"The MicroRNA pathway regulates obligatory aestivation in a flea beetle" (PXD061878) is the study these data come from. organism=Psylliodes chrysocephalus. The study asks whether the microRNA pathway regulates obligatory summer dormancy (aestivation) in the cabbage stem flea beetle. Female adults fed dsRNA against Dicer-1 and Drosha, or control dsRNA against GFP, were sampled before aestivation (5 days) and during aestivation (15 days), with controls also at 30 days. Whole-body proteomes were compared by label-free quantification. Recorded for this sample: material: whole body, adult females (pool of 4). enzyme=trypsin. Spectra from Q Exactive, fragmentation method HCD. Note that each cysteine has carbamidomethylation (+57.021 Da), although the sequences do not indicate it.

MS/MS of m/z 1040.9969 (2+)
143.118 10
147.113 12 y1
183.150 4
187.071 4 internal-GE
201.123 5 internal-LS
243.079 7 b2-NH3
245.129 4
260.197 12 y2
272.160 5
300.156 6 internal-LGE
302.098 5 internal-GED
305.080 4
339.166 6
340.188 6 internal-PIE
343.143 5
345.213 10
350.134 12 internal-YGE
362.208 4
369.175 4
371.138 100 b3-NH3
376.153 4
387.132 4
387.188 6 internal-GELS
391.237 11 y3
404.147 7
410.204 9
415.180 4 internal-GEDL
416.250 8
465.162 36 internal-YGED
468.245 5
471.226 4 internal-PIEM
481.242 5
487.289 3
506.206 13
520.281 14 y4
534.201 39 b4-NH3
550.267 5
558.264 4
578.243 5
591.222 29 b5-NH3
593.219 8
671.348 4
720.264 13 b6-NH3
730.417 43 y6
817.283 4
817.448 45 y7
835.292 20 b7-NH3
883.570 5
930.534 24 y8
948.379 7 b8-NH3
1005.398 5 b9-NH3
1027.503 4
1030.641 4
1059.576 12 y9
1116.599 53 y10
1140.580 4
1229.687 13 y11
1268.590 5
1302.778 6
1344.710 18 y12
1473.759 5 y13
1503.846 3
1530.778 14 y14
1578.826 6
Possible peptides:
* QMQYGEDLGELSPIEMLK - 0.99
Monoisotopic mass: 2079.9857 Da
Precursor error: -3.1 ppm
Explained intensity: 76%
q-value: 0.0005
From protein: Uncharacterized protein (PSYICH_LOCUS1702, A0A9P0CBI3)
Location: 239-256
Taxon: Psylliodes chrysocephalus
Neutral mass: 2079.979 Da
Stretches of unproven order: Q1-Y4, P13-I14